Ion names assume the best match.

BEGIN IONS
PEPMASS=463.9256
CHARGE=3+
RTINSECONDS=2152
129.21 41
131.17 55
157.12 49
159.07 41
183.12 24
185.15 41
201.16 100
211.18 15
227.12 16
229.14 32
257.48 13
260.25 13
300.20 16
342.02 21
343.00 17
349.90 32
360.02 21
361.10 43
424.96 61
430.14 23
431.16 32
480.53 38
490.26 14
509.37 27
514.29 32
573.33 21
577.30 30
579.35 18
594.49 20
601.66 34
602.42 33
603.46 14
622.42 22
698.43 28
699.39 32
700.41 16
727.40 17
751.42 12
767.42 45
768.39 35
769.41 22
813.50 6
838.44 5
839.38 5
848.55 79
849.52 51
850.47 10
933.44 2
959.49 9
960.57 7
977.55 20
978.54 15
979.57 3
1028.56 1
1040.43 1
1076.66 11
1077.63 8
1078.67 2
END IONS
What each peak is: 129.21 y1-H2O; 157.12 a2; 185.15 b2; 424.96 y7 2+; 509.37 y4; 594.49 y10-H2O 2+; 622.42 y5 or b11 2+; 751.42 y6; 848.55 y7; 849.52 y7 isotope; 977.55 y8; 978.54 y8 isotope; 1076.66 y9; 1077.63 y9 isotope
Call: LAEVEPELSFKK (99%)
Modified residues: none
Molecular formula: C64H104N14O20
Monoisotopic mass: 1388.7551 Da
Mass error: -0.1 ppm
Intensity explained: 31%
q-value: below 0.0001
From protein: Disks large homolog 5 (Dlg5, E9Q9R9)
Taxon: Mus musculus
Observed mass: 1388.755 Da
Residues whose order the peaks leave open: L1-A2, E7-L8, S9-K12

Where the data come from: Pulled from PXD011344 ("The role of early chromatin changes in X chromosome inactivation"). The biological source of the sample is Mus musculus. Recorded for this sample: strain: TX1072 female embryonic stem cell line or derived clone; material: embryonic stem cell nuclear extract; extract: anti-FLAG immunoprecipitation, on-bead digest. The proteins were cleaved with trypsin. Mass spectrometer Orbitrap Fusion, fragmentation HCD. Expect fragment mass errors of up to 0.5 m/z.